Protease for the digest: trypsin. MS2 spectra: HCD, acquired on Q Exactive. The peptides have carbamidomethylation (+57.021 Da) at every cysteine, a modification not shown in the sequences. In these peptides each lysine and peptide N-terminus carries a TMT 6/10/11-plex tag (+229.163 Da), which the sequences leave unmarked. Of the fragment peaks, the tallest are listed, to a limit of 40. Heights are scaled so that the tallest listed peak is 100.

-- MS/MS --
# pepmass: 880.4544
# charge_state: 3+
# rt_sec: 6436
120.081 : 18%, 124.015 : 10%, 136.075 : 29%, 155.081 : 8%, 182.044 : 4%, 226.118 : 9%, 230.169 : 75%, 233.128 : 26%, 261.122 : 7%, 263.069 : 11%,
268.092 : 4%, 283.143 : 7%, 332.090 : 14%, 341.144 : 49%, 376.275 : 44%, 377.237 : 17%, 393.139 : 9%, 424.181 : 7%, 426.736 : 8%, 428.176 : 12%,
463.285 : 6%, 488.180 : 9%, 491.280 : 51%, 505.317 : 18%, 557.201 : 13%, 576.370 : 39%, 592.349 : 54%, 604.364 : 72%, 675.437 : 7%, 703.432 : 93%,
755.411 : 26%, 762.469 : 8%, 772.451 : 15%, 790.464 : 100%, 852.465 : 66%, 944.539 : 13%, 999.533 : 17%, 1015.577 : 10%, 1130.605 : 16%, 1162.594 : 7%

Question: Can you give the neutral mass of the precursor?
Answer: Applying (m/z − 1.00728) × 3 yields 2638.341 Da.

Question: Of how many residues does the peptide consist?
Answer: It has 19 residues.

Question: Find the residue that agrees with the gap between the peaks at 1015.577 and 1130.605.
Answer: With a residue mass of 115.027, aspartate (D) matches the gap of 115.028.

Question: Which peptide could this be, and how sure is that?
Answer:
* FNIVSPGADM[+15.9949]TIYFPYSDK [very high, 98%]

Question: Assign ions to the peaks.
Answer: y1 376.28, b1 377.24, b2 491.28, b3 604.36, b4 703.43, b5 790.46, b7 944.54, b8 1015.58, b9 1130.61, b5-H2O 772.45, a2 463.29, a3 576.37, a4 675.44, a5 762.47, internal PG 155.08, internal PGA 226.12, internal PY-CO 233.13, internal PY 261.12, internal DM[+15.9949] 263.07, internal PGAD 341.14, internal PGADM[+15.9949] 488.18, imm. F 120.08, imm. Y 136.08, whole tag 230.17